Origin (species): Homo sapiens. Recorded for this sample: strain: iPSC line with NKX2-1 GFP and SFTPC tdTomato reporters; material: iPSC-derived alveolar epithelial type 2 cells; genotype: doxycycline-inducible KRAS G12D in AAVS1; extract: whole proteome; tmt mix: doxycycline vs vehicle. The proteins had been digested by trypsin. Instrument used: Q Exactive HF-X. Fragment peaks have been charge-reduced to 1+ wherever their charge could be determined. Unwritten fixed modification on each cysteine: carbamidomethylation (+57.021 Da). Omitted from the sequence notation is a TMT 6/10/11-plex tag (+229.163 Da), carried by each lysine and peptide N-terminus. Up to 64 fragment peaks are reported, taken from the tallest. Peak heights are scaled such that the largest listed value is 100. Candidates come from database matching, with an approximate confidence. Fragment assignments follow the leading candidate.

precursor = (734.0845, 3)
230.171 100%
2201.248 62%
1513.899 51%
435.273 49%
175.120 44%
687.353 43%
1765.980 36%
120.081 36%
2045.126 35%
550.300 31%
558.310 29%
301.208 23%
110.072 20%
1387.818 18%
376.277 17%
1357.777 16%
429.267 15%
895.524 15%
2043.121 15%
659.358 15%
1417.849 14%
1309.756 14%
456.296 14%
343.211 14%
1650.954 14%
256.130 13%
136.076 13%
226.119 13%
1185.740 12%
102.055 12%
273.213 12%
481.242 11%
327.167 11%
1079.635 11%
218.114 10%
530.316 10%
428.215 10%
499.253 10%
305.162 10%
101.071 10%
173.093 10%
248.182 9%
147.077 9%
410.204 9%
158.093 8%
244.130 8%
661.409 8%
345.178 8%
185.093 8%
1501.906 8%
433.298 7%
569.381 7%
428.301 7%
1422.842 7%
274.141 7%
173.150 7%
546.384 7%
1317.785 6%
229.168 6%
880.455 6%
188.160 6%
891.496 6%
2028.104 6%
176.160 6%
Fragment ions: 101.07 immonium Q; 102.06 immonium E; 120.08 immonium F; 158.09 y1-NH3; 175.12 y1; 230.17 cleaved tag; 273.21 a1; 301.21 b1; 305.16 y2-NH3; 429.27 b2; 435.27 y3; 530.32 a3; 550.30 y4; 558.31 b3; 659.36 a4; 687.35 b4; 891.50 y7; 1309.76 b8; 1422.84 b9; 1513.90 y11; 1650.95 b11; 1765.98 b12
Possible identities:
  AQEEPPAKLLDDLFR (prob. 0.99)
Monoisotopic mass: 2199.2305 Da | Matched intensity: 53% | Bonds covered: 9 of 14 | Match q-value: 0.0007 | Order not shown by the fragments: P5-K8, L10-D11, L13-F14